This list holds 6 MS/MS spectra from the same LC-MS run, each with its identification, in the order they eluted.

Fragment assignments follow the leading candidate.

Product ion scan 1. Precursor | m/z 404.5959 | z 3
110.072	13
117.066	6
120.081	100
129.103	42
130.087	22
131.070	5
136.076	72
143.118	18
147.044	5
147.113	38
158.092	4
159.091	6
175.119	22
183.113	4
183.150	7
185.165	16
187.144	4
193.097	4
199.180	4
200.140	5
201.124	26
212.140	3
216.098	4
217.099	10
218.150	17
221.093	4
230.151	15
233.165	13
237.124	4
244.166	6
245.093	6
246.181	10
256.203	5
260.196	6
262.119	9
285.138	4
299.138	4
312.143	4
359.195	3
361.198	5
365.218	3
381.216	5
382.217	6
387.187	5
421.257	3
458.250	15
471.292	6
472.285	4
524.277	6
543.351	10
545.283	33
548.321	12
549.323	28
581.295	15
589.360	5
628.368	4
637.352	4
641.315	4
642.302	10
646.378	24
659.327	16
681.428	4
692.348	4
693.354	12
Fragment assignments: 129.103 y1-H2O, 147.113 y1, 130.087 y1-NH3, 185.165 a2, 543.351 y5, 246.181 y2
Assignment: LVNTIKPSIVK
Confidence: good
Alternatives: none

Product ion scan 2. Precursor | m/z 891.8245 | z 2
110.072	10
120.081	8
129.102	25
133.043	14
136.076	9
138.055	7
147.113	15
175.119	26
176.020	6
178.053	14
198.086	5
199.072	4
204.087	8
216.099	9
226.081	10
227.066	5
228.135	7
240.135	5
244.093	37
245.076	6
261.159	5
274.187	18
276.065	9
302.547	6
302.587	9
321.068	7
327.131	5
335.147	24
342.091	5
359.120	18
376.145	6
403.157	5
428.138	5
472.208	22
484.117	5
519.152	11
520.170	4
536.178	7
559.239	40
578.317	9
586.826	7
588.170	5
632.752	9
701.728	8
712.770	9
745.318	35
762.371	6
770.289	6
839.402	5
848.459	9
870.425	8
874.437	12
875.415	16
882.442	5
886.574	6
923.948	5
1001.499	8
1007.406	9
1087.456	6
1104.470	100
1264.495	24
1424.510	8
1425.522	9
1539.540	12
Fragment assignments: 1104.470 y8, 559.239 y4, 244.093 b2, 745.318 y5, 175.119 y1, 1264.495 y9, 335.147 y2, 472.208 y3, 359.120 b3, 133.043 C(cam) immonium, 1539.540 y11, 519.152 b4, 110.072 H immonium, 226.081 b2-H2O, 712.770 y10 2+, 216.099 a2, 1007.406 y7, 1425.522 y10 M+1, 276.065 internal-DC[+57.0215], 632.752 y9 2+, 1424.510 y10, 120.081 F immonium, 321.068 internal-C[+57.0215]C[+57.0215], 1087.456 y8-NH3, 770.289 y11 2+, 245.076 internal-ED, 342.091 b3-NH3, 227.066 b2-NH3
Assignment: NEDC[+57.0215]C[+57.0215]PDFWSHC[+57.0215]R
Confidence: firm
Alternatives: none

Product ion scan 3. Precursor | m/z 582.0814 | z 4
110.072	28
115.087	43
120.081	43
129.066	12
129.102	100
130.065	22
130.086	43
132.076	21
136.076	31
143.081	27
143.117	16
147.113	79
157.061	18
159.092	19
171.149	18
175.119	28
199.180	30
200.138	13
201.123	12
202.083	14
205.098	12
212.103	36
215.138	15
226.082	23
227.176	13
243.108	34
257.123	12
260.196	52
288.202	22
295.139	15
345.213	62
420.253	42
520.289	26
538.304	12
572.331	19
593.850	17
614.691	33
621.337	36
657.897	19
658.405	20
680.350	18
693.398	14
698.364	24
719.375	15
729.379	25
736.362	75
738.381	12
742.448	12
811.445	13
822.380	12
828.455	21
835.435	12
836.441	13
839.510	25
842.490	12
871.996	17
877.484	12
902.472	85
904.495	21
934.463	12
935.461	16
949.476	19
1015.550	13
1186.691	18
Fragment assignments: 129.102 y1-H2O, 147.113 y1, 345.213 y3, 115.087 a2, 130.086 y1-NH3, 420.253 y8 2+, 614.691 y17 3+, 110.072 H immonium, 143.081 b2, 658.405 y12 2+ M+1, 657.897 y12 2+, 1186.691 y11, 871.996 y16 2+, 593.850 y11 2+, 257.123 b3, 742.448 y7
Assignment: AANQVVSNNIKPLHPNAVIPTK
Confidence: firm
Alternatives: none

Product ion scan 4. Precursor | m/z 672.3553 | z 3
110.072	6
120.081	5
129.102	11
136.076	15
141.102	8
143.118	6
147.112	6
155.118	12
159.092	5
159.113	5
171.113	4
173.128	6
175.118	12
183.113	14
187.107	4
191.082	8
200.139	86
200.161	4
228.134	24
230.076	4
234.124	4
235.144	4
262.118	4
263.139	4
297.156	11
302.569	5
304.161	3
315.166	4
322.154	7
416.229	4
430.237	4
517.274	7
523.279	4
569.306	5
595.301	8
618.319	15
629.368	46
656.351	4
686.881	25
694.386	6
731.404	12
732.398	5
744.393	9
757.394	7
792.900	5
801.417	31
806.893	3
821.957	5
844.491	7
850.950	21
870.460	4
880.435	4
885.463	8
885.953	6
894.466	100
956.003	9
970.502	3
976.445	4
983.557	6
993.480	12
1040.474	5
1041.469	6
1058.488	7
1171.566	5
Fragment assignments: 894.466 y17 2+, 200.139 a2, 629.368 y12 2+, 801.417 y15 2+, 686.881 y13 2+, 228.134 b2, 850.950 y16 2+, 175.118 y1, 297.156 b3-H2O, 744.393 y14 2+, 885.463 y17-H2O 2+, 757.394 y7-NH3, 885.953 y17-NH3 2+, 983.557 y9-NH3, 792.900 y15-NH3 2+, 159.113 internal-SV-CO, 656.351 y6-NH3, 315.166 b3, 230.076 internal-ND, 187.107 internal-SV
Assignment: NISVNDDGSILITSPTGRR
Confidence: good
Alternatives: none

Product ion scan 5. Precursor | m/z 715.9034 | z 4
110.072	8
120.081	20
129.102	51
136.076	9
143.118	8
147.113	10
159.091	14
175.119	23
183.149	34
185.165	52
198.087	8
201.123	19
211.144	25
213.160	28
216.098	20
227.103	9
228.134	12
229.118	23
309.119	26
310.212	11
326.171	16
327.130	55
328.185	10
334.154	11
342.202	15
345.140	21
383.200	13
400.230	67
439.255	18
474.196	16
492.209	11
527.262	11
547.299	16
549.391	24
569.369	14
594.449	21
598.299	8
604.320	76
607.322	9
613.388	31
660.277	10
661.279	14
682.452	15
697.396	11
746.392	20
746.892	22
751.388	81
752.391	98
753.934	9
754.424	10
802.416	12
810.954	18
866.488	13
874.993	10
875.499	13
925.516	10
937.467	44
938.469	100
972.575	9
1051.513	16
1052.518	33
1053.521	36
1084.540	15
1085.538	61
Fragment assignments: 129.102 y1-H2O, 810.954 y14 2+, 682.452 b6, 569.369 b5, 866.488 y15-NH3 2+, 875.499 y15 2+ M+1, 697.396 y12 2+, 147.113 y1, 874.993 y15 2+, 925.516 y16 2+, 972.575 y8, 753.934 y13 2+, 110.072 H immonium
Assignment: KIVEVLNTNTQNLANHVQEIVDKLK
Confidence: good
Alternatives: none

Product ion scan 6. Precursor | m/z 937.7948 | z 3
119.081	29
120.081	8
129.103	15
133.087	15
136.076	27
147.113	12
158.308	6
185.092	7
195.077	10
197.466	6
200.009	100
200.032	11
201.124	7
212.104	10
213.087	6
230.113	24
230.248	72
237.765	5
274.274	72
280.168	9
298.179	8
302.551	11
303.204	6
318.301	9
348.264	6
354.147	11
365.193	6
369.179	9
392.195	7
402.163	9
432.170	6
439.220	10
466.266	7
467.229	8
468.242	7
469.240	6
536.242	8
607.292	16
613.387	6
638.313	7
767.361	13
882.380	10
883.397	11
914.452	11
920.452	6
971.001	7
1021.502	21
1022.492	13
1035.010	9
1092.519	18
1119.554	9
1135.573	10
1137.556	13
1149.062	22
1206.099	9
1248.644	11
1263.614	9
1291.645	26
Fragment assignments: 136.076 Y immonium, 1291.645 y22 2+, 230.113 b2, 1149.062 y19 2+, 1092.519 y18 2+, 129.103 y1-H2O, 767.361 y6, 1137.556 y10, 147.113 y1, 212.104 b2-H2O, 882.380 y7, 439.220 y3, 402.163 b4, 1035.010 y17 2+, 638.313 y5, 213.087 b2-NH3
Assignment: TQGDILDEILREYQGVVDEAQYEK
Confidence: good
Alternatives: none

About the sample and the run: Sample species: Tenebrio molitor. Recorded for this sample: material: ovary; time: 1 days post-eclosion. The protease used was trypsin. MS/MS on Q Exactive HF, fragmentation by HCD.